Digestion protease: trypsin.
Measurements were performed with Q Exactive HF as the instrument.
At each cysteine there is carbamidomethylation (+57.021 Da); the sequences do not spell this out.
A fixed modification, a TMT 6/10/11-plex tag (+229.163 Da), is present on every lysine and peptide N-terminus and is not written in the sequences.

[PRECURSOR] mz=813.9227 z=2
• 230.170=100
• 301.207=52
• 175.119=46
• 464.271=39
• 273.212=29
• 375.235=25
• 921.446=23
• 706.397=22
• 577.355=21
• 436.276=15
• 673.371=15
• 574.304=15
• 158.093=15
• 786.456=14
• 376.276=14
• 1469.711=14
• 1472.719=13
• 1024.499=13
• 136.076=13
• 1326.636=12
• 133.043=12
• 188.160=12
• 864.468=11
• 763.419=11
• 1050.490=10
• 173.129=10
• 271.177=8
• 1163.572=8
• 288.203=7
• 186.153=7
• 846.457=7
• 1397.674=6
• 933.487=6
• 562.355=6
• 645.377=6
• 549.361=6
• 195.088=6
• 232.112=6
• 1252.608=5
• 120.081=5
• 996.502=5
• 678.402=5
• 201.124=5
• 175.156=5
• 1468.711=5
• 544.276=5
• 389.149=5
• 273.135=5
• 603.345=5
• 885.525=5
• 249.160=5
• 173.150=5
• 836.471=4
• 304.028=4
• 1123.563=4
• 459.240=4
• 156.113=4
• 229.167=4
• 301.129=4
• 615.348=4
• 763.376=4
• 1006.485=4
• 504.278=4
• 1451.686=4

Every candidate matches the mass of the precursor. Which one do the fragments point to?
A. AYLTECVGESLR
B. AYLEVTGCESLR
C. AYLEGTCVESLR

C (AYLEGTCVESLR). The b and y ion matches total 13 for A, 14 for B and 19 for C.

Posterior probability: 99%
Fragment assignments:
immonium C(cam): 133.043
immonium Y: 136.076
y1-NH3: 158.093
int(SL-CO): 173.129
y1: 175.119
int(SL): 201.124
cleaved tag: 230.170
y2-NH3: 271.177
a1: 273.212
y2: 288.203
b1: 301.207
y3: 375.235
int(CVE): 389.149
a2: 436.276
b2: 464.271
y4: 504.278
a3: 549.361
b3: 577.355
y5: 603.345
a4: 678.402
b4: 706.397
y6: 763.376
b5: 763.419
a6: 836.471
b6-H2O: 846.457
b6: 864.468
y8: 921.446
a7: 996.502
b7-H2O: 1006.485
b7: 1024.499
y9: 1050.490
b8: 1123.563
y10: 1163.572
b9: 1252.608
y11: 1326.636
Another precursor seems to contribute: AGESVLVHGASGGVGLATCQIAR (3+), giving b4 574.304, b5 673.371, b6 786.456, b7 885.525